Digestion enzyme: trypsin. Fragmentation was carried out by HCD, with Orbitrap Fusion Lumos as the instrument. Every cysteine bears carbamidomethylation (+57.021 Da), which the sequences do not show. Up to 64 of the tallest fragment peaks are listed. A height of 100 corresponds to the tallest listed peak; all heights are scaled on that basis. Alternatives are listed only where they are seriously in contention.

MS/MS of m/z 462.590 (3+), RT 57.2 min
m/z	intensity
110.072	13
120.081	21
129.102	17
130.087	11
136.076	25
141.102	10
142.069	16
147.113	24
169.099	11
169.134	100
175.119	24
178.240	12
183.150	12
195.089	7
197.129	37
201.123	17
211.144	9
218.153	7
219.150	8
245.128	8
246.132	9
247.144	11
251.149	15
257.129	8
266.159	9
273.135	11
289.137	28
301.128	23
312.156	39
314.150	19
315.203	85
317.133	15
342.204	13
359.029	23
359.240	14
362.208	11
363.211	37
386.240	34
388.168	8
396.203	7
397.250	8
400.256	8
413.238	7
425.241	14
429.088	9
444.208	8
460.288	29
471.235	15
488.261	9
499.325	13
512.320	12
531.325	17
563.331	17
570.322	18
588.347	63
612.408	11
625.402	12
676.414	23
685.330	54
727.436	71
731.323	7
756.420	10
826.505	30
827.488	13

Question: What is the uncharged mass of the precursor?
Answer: 1384.748 Da [(m/z − 1.00728) × 3].

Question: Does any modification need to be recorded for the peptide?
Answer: None to report.

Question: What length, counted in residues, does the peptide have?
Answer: 13 residues in total.

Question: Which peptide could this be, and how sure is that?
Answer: HYLGVDLGATAIR
Confidence in the match: confident, 99%
Other possibilities: nothing close

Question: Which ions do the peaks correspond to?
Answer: immonium H (110.072); immonium Y (136.076); y1 (175.119); a2 (273.135); b2 (301.128); y3 (359.240); b3-H2O (396.203); y4 (460.288); b4 (471.235); y5 (531.325); y6 (588.347); b6 (685.330)

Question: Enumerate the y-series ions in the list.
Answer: y1, y3, y4, y5 and y6.

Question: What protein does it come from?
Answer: Pilus-associated protein pilM (Moth_1545, Q2RI85), residues 10 to 22.